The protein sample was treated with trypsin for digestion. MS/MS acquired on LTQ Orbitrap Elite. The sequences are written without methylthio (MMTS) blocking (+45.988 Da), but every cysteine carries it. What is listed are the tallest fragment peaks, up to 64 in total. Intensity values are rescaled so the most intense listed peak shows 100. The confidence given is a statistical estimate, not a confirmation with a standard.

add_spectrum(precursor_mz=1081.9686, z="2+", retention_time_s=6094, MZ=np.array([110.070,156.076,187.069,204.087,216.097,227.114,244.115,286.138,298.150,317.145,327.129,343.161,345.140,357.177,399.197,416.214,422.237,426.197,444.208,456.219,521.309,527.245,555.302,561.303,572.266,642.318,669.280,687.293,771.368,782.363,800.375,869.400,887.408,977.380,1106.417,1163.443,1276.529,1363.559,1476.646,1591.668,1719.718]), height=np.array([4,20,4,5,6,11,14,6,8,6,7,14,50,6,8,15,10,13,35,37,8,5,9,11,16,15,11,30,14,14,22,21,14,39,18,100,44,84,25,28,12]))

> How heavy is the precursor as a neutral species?
2161.923 Da [(m/z − 1.00728) × 2].

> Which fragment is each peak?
[(1163.443, "y12+"), (1363.559, "y14+"), (345.140, "b4+"), (1276.529, "y13+"), (977.380, "y10+"), (456.219, "y5+"), (444.208, "b5+"), (687.293, "b7+"), (1591.668, "y16+"), (1476.646, "y15+"), (800.375, "b8+"), (869.400, "b9-H2O+"), (156.076, "y1+"), (1106.417, "y11+"), (572.266, "b6+"), (416.214, "a5+"), (642.318, "y7+"), (887.408, "b9+"), (782.363, "b8-H2O+"), (343.161, "internal VQD"), (771.368, "y8+"), (426.197, "b5-H2O+"), (1719.718, "y17+"), (227.114, "y2+"), (669.280, "b7-H2O+"), (298.150, "y3+"), (399.197, "y4+"), (327.129, "b4-H2O+"), (216.097, "b3+"), (286.138, "internal GEV"), (357.177, "internal EVQ"), (317.145, "a4+"), (110.070, "imm(H)")]

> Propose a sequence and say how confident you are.
TGGEVQDLSLGEGCESVGTAAH
Certainty: firm

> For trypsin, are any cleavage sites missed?
No missed cleavages.

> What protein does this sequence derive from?
Zinc metalloproteinase (HPBE_LOCUS23140, A0A183GKC3), residues 197 to 218.

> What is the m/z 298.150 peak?
The peak at m/z 298.150 is the ion y3+, which here means the last 3 residues (AAH), charge 1+.